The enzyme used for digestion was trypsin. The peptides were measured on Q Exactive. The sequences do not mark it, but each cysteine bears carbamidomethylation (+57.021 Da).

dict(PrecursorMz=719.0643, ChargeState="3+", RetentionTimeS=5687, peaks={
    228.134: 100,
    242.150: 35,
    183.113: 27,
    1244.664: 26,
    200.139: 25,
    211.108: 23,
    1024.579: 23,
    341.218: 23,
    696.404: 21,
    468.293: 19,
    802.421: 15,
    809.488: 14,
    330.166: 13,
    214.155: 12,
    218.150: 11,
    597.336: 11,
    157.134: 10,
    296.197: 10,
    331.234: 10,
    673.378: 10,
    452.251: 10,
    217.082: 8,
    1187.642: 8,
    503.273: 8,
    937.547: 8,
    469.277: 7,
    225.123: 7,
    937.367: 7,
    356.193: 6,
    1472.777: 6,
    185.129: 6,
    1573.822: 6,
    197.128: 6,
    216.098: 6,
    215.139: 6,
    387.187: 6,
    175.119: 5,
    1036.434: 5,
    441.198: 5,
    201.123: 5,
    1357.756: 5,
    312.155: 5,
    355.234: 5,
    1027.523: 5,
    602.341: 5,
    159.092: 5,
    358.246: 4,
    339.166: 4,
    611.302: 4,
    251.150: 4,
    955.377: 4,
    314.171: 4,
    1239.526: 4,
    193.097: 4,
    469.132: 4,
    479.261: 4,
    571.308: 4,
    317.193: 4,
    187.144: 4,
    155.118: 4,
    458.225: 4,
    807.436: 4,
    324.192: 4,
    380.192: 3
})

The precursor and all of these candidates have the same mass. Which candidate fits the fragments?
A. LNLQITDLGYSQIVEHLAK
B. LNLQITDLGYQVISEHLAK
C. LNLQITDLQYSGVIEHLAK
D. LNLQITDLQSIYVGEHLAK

The answer is A. Matched b and y ions: 16 for A, 13 for B, 12 for C and 11 for D.

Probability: 99%
Marked peaks: 228.134 -> b2 | 242.150 -> int(LQ) | 1244.664 -> y11 | 200.139 -> a2 | 211.108 -> b2-NH3 | 1024.579 -> y9 | 341.218 -> b3 | 696.404 -> y6 | 468.293 -> y4 | 809.488 -> y7 | 330.166 -> int(ITD) | 214.155 -> int(LQ-CO) | 218.150 -> y2 | 597.336 -> y5 | 157.134 -> int(LA-CO) | 331.234 -> y3 | 452.251 -> b4-NH3 | 217.082 -> int(TD) | 1187.642 -> y10 | 937.547 -> y8 | 469.277 -> b4 | 356.193 -> int(NLQ) | 1472.777 -> y13 | 185.129 -> int(LA) | 1573.822 -> y14 | 197.128 -> int(IT-H2O) | 216.098 -> int(SQ) | 215.139 -> int(IT) | 387.187 -> int(TDLG) | 201.123 -> y2-NH3 | 1357.756 -> y12 | 312.155 -> int(ITD-H2O) | 355.234 -> int(LQI) | 251.150 -> int(HL) | 479.261 -> int(IVEH) | 187.144 -> int(IT-CO) | 458.225 -> int(QITD) | 324.192 -> b3-NH3 | 380.192 -> int(EHL)